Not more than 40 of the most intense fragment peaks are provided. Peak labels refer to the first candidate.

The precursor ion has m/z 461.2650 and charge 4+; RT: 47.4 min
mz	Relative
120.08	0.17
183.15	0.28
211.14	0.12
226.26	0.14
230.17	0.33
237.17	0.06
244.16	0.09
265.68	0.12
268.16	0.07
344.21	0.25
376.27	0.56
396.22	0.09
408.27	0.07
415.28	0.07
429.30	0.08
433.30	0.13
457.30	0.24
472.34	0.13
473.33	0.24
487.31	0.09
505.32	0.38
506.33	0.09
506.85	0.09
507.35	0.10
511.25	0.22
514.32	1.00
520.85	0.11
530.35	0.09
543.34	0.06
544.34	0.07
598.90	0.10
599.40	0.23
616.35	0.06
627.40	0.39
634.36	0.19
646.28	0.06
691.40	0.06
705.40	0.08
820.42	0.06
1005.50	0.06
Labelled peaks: 376.27: y1 +K[TMT6plex] | 505.32: y2 +E | 634.36: y3 +E | 705.40: y4 +A | 820.42: y5 +D | 1005.50: y7 +GQ | 344.21: b1 +[TMT6plex]-N | 457.30: b2 +L | 514.32: b3 +G | 627.40: b4 +I | 487.31: y2-H2O | 244.16: y2-H2O++ | 616.35: y3-H2O | 429.30: a2 | 599.40: a4 | 183.15: int IP-CO | 211.14: int IP | 268.16: int GIP | 396.22: int PLGQ | 511.25: int PLGQD | 230.17: intact tag
Proposed sequence: [TMT6plex]-NLGIPLGQDAEEK[TMT6plex]
ID confidence: very strong, 99%
Theoretical neutral mass: 1841.0300 Da; Error: +0.5 ppm; From protein: Mitochondrial adenyl nucleotide antiporter SLC25A24 (SLC25A24, Q6NUK1); Location: 50-62; Neutral mass: 1841.031 Da

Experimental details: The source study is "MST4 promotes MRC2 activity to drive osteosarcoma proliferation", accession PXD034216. The sample was taken from Homo sapiens. The sample: strain: SaOS-2; material: osteosarcoma cells; tmt mix: MST4 overexpression and empty vector control, three replicates each. Proteolytic enzyme: trypsin. The spectra come from Orbitrap Fusion, and fragmentation was by HCD.